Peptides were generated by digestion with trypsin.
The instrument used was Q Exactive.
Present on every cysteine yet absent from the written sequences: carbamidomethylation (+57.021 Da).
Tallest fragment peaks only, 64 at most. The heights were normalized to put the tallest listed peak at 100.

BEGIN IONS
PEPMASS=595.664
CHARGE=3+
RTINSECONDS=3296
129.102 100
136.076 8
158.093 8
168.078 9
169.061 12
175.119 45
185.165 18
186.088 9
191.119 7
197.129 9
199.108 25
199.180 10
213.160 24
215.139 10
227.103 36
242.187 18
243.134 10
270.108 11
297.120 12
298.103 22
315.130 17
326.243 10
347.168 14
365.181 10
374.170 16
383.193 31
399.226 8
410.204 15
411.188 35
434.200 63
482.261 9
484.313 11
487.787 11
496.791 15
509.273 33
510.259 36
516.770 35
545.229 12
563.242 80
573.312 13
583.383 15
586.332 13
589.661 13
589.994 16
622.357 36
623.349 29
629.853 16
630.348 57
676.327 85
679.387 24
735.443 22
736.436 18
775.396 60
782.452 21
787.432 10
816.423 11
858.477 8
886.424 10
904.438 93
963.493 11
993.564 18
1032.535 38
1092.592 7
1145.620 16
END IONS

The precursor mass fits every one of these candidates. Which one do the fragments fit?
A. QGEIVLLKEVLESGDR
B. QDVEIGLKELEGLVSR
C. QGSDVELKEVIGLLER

Answer: A

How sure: 99%
Ions assigned: 904.44: y8+ | 676.33: y6+ | 563.24: y5+ | 434.20: y4+ | 775.40: y7+ | 175.12: y1+ | 1032.54: y9+ | 622.36: b6-H2O+ | 510.26: b5-NH3+ | 516.77: y9++ | 411.19: b4-NH3+ | 509.27: b5-H2O+ | 679.39: y12++ | 213.16: IV internal | 735.44: b7-H2O+ | 298.10: b3-NH3+ | 242.19: LK internal | 185.17: IV-CO internal | 993.56: b9-NH3+ | 315.13: b3+ | 629.85: y11++ | 589.99: precursor-NH3+++ | 1145.62: y10+ | 410.20: b4-H2O+ | 496.79: b9-H2O++ | 347.17: y3+ | 573.31: y10++ | 589.66: precursor-H2O+++ | 545.23: y5-H2O+ | 297.12: b3-H2O+ | 169.06: b2-NH3+ | 484.31: LLKE internal | 886.42: y8-H2O+ | 326.24: IVL internal | 243.13: EI internal | 215.14: EI-CO internal | 186.09: b2+ | 168.08: b2-H2O+ | 158.09: a2+ | 399.23: GEIV internal